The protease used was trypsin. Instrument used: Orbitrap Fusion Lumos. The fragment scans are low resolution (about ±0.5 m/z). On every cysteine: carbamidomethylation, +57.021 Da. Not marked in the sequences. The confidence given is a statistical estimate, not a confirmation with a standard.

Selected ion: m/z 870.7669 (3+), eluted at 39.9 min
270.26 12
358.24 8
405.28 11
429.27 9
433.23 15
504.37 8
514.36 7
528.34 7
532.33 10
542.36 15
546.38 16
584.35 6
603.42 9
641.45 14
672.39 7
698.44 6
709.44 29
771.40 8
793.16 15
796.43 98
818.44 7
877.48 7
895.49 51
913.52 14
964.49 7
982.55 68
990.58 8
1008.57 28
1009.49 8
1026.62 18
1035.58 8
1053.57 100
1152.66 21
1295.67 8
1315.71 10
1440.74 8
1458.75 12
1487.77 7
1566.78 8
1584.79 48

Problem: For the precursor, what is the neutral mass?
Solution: By the relation M = (m/z − 1.00728) × 3, M is 2609.279 Da.

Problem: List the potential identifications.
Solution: ALDELVGNTIPGDYVASVSYWNAR
Conf.: confident

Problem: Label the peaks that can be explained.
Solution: 429.27 (b4), 514.36 (a5), 528.34 (y4-H2O), 542.36 (b5), 546.38 (y4), 641.45 (b6), 698.44 (b7), 709.44 (y5), 793.16 (y14++), 796.43 (y6), 877.48 (y7-H2O), 895.49 (y7), 913.52 (b9), 964.49 (y8-H2O), 982.55 (y8), 1008.57 (b10-H2O), 1026.62 (b10), 1053.57 (y9), 1152.66 (y10), 1295.67 (b13), 1315.71 (y11), 1440.74 (b14-H2O), 1458.75 (b14), 1487.77 (y13), 1566.78 (y14-H2O), 1584.79 (y14)

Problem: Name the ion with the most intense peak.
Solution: The m/z 1053.57 peak is y9, meaning the last 9 residues (ASVSYWNAR), charge 1+.